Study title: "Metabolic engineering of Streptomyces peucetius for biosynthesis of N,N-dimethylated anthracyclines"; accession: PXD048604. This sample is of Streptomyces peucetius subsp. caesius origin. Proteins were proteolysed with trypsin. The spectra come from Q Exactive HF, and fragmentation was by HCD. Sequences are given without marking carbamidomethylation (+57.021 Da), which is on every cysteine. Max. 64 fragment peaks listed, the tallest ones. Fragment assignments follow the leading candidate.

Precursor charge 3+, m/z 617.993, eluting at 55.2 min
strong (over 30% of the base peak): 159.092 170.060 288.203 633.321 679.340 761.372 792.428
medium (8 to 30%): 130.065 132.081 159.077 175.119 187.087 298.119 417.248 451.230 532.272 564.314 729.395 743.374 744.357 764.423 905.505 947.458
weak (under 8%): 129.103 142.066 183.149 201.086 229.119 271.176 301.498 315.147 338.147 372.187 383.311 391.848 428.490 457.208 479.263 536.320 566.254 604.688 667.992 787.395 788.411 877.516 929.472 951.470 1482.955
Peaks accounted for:
y1 +R	175.119
y2 +L	288.203
y3 +E	417.248
y4 +D	532.272
y5 +T	633.321
y6 +Q	761.372
y7 +W	947.458
b4	451.230
b5 +I	564.314
b6 +D	679.340
b7 +L	792.428
b8 +I	905.505
y2-NH3	271.176
y6-H2O	743.374
y6-NH3	744.357
y6-H2O^2	372.187
a5	536.320
a8	877.516
int(AE)	201.086
int(ID)	229.119
int(WQ)	315.147
int(AEH)	338.147
int(HIDL)	479.263
imm. W	159.092
Best match: LAEHIDLIWQTDELR
Certainty: 99%
Alternatives: -
PTMs: none
Intensity explained: 72%
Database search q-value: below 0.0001
Protein: Phosphoenolpyruvate carboxylase (ppc, A0ABY6I6E5)
Observed mass: 1850.957 Da